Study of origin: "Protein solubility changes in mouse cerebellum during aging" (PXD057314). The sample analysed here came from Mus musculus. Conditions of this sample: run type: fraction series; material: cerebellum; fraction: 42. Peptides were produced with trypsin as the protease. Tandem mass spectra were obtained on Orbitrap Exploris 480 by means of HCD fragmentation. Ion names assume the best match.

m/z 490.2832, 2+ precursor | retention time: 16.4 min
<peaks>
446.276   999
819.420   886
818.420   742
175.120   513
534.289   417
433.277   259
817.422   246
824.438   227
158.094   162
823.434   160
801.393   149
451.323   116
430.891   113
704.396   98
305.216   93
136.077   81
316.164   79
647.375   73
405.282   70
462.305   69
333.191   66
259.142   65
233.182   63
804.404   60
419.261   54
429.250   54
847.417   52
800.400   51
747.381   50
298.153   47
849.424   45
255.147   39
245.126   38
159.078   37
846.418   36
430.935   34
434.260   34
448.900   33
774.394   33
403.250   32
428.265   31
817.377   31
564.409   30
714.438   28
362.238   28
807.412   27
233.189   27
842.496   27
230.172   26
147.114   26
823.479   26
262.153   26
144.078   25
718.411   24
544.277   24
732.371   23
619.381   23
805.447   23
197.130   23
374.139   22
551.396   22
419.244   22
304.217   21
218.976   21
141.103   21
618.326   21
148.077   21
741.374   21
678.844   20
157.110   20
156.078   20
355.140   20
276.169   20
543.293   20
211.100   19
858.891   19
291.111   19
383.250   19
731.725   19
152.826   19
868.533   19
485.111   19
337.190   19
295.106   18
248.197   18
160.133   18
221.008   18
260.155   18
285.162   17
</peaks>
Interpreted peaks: 157.110: y1-H2O | 158.094: y1-NH3 | 175.120: y1 | 259.142: y2-NH3 | 276.169: y2 | 305.216: cleaved tag | 316.164: y3-NH3 | 333.191: y3 | 362.238: b1 | 419.261: b2 | 428.265: y4-H2O | 429.250: y4-NH3 | 446.276: y4 | 534.289: b3 | 543.293: y5-H2O | 544.277: y5-NH3 | 618.326: y6 | 619.381: a4 | 647.375: b4 | 704.396: b5 | 805.447: b6
Top hit: [TMTpro]-GGDLGTR
Est. probability: 99%
Mods: a TMTpro tag on the N-terminus; Chemical formula: C34[13C]7H71N11[15N]2O14; Error: +10.1 ppm; Intensity explained: 38%; Neutral mass: 978.552 Da